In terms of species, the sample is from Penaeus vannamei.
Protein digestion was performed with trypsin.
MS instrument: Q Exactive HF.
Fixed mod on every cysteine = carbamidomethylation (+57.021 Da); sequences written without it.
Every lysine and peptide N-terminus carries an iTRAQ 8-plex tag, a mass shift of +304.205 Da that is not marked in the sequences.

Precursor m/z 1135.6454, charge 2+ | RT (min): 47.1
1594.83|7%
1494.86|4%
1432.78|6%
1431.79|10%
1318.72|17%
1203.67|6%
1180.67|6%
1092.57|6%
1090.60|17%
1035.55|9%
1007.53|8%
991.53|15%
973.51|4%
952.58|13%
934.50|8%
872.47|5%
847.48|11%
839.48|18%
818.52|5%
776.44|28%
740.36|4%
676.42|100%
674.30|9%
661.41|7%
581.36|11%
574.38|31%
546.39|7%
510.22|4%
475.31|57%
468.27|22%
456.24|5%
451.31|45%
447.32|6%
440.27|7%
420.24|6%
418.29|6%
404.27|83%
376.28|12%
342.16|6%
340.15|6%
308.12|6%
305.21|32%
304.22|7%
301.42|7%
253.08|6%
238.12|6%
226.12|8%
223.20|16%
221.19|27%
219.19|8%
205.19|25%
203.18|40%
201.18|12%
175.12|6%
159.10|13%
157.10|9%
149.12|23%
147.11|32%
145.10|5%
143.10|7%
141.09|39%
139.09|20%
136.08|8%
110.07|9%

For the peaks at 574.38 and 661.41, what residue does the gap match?
The spacing of 87.03 matches serine (S), whose residue mass is 87.03.

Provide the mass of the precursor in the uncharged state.
2269.276 Da, the result of (m/z minus 1.00728) times 2.

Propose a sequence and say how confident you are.
* VAVSDASGVLDLYPQK [99%]

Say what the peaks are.
immonium Y 136.08, int GV 157.10, a1 376.28, b1 404.27, a2 447.32, y1 451.31, b2 475.31, a3 546.39, b3 574.38, b4 661.41, y3 676.42, b5 776.44, y4 839.48, b6 847.48, b7 934.50, y5 952.58, b8-H2O 973.51, b8 991.53, b9 1090.60, y7 1180.67, b10 1203.67, b11 1318.72, b12 1431.79, y11 1494.86, b13 1594.83